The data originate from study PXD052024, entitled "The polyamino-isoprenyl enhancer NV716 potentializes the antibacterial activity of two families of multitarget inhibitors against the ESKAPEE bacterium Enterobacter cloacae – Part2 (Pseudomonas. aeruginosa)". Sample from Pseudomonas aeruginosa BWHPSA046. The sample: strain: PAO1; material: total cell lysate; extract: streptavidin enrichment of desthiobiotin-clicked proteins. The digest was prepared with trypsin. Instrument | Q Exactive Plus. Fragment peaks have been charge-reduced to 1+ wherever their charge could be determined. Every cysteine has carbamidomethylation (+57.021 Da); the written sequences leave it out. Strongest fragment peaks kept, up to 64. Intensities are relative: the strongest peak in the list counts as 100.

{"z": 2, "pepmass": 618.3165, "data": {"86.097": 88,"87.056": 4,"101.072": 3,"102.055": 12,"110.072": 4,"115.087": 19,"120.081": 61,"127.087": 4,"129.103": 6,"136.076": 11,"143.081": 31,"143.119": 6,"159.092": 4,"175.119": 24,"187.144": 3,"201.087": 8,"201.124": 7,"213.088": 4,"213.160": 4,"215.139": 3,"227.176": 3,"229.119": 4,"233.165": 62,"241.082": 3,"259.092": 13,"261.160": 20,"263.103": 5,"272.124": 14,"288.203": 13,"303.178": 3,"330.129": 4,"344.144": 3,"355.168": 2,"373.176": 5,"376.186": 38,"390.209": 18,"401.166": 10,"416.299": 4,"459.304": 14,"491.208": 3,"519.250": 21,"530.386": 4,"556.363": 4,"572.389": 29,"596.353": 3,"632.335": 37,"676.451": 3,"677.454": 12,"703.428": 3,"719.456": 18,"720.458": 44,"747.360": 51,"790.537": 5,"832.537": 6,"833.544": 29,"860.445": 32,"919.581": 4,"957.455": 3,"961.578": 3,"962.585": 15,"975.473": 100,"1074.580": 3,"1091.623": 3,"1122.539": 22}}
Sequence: LFDLDIESGAR
Assignment confidence: firm, 99%
Other contenders: none
PTMs: none | Chemical formula: C54H86N14O19 | Calculated mass: 1234.6194 Da | Backbone bonds with an ion: 9 of 10 | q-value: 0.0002 | Observed mass: 1234.618 Da
What each peak is:
86.097	immonium L/I
102.055	immonium E
120.081	immonium F
175.119	y1
201.124	internal-DL-CO
229.119	internal-DL
233.165	a2
261.160	b2
263.103	internal-FD
303.178	y3
344.144	internal-DLD
376.186	b3
390.209	y4
519.250	y5
632.335	y6
747.360	y7
860.445	y8
957.455	y9-H2O
975.473	y9
1122.539	y10